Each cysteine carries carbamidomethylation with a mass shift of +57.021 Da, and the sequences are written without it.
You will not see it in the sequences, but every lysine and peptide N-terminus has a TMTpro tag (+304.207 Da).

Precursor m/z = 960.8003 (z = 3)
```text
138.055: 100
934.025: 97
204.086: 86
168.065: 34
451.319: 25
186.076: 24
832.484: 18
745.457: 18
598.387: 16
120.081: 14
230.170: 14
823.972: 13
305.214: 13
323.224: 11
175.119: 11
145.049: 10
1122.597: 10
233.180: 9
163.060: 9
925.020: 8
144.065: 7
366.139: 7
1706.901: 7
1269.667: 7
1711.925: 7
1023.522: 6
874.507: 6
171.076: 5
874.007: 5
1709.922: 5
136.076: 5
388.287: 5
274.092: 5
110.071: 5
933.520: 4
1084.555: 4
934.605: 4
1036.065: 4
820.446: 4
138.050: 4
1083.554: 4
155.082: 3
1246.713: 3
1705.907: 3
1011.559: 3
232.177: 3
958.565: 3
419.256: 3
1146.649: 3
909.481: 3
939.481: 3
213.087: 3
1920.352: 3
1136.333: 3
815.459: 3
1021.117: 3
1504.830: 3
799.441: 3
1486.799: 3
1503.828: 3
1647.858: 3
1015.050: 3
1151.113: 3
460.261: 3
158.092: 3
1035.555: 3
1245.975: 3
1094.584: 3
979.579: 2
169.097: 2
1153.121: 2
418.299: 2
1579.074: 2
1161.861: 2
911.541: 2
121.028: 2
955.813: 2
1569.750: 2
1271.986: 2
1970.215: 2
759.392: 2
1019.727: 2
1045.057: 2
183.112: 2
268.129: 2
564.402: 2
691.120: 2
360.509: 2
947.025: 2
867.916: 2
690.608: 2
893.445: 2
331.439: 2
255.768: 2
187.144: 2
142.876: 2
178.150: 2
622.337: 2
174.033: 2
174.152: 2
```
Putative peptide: N(HexNAc2Hex5)VSTNVFFK
Assignment confidence: probable, 90%
Modified residues: an N-glycan of composition HexNAc2Hex5 on N1 | Molecular formula: C111[13C]14H200N16[15N]4O55 | Error: -1.0 ppm | Share of listed intensity explained: 60% | Bond coverage: 7 of 8 | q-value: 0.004 | Source protein: CD109 antigen (CD109, Q6YHK3) | Protein positions: 337-345 | Species: Homo sapiens | Neutral mass: 2879.379 Da | Stretches of unproven order: S3-T4
Matched peaks:
* 120.081 = immonium F
* 138.055 = HexNAc fragment
* 144.065 = HexNAc fragment
* 168.065 = HexNAc-2H2O
* 186.076 = HexNAc-H2O
* 204.086 = HexNAc
* 305.214 = cleaved tag
* 366.139 = HexHexNAc
* 419.256 = b1
* 451.319 = y1
* 598.387 = y2
* 745.457 = y3
* 820.446 = b5
* 832.484 = Y0(2+)
* 934.025 = Y1(2+)
* 958.565 = y5
* 1035.555 = Y2(2+)
* 1036.065 = Y2(2+)+i
* 1146.649 = y7

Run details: The biological source of the sample is Homo sapiens. Enzyme used for proteolysis: trypsin. Fragment spectra were generated by HCD and measured on Orbitrap Exploris 480.